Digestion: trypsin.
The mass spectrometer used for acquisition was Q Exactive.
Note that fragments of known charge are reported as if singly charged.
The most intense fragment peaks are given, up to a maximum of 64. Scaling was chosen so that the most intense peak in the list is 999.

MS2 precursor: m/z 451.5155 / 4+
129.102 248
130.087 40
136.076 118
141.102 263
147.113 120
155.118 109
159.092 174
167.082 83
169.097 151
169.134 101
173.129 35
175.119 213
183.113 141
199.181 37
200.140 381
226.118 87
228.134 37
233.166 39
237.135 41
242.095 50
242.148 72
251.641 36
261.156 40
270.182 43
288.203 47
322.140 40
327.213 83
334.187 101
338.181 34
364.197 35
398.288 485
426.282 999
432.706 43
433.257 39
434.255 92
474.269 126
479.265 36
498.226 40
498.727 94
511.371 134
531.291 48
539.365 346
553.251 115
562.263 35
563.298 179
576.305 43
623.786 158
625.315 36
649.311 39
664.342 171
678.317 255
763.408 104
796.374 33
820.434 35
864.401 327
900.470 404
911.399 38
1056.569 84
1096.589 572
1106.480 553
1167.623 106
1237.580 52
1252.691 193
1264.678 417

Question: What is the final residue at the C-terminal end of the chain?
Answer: K (lysine).

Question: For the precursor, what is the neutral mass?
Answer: With 1.00728 as the proton mass, (m/z − 1.00728) × 4 = 1802.033 Da.

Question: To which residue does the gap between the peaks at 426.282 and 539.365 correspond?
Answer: The step is 113.083; leucine or isoleucine (L/I) has residue mass 113.084 and matches it.

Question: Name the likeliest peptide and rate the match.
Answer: RLGVLPAPVHVGQFANK
Match confidence: 99%

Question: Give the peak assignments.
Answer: y1 at 147.113; y2 at 261.156; y4 at 479.265; y6 at 664.342; y7 at 763.408; y8 at 900.470; y10 at 1096.589; y11 at 1167.623; y12 at 1264.678; b3 at 327.213; b4 at 426.282; b5 at 539.365; y1-18 at 129.102; y1-17 at 130.087; a4 at 398.288; a5 at 511.371; int(LGV) at 270.182; int(PVH) at 334.187; int(PVHV) at 433.257

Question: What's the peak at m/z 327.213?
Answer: At m/z 327.213: b3, corresponding to the first 3 residues (RLG), charge 1+.

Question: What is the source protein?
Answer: ribose-phosphate diphosphokinase (NEMVEDRAFT_v1g238966, A7RKP7), residues 28 to 44.

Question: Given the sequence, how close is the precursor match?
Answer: With a calculated m/z of 451.5152, the error comes to +0.8 ppm.

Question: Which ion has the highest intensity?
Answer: The m/z 426.282 peak is b4, meaning the first 4 residues (RLGV), charge 1+.